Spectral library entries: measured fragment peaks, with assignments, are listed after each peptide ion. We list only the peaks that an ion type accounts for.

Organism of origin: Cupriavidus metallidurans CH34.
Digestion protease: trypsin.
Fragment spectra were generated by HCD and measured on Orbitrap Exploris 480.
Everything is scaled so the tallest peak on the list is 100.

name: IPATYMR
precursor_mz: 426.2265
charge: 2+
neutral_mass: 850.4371
peaks:
- mz: 104.053
  intensity: 3
  ann: "Imm-M"
- mz: 112.087
  intensity: 3
  ann: "Imm-R-NH3"
- mz: 136.075
  intensity: 23
  ann: "Imm-Y"
- mz: 141.102
  intensity: 39
  ann: "PA-CO internal"
- mz: 155.081
  intensity: 2
  ann: "AT-H2O internal"
- mz: 158.092
  intensity: 5
  ann: "y1-NH3"
- mz: 169.097
  intensity: 29
  ann: "PA internal"
- mz: 173.092
  intensity: 2
  ann: "AT internal"
- mz: 175.119
  intensity: 32
  ann: "y1"
- mz: 183.149
  intensity: 8
  ann: "a2"
- mz: 211.143
  intensity: 7
  ann: "b2"
- mz: 265.119
  intensity: 3
  ann: "TY internal"
- mz: 270.145
  intensity: 5
  ann: "PAT internal"
- mz: 289.131
  intensity: 7
  ann: "y2-NH3"
- mz: 306.159
  intensity: 5
  ann: "y2"
- mz: 360.678
  intensity: 19
  ann: "y6-H2O++"
- mz: 369.683
  intensity: 49
  ann: "y6++"
- mz: 433.208
  intensity: 2
  ann: "PATY internal"
- mz: 452.198
  intensity: 3
  ann: "y3-NH3"
- mz: 469.222
  intensity: 13
  ann: "y3"
- mz: 570.270
  intensity: 62
  ann: "y4"
- mz: 623.295
  intensity: 9
  ann: "y5-H2O"
- mz: 641.306
  intensity: 100
  ann: "y5"
- mz: 721.334
  intensity: 3
  ann: "y6-NH3"
- mz: 738.358
  intensity: 56
  ann: "y6"
Confidence: 99%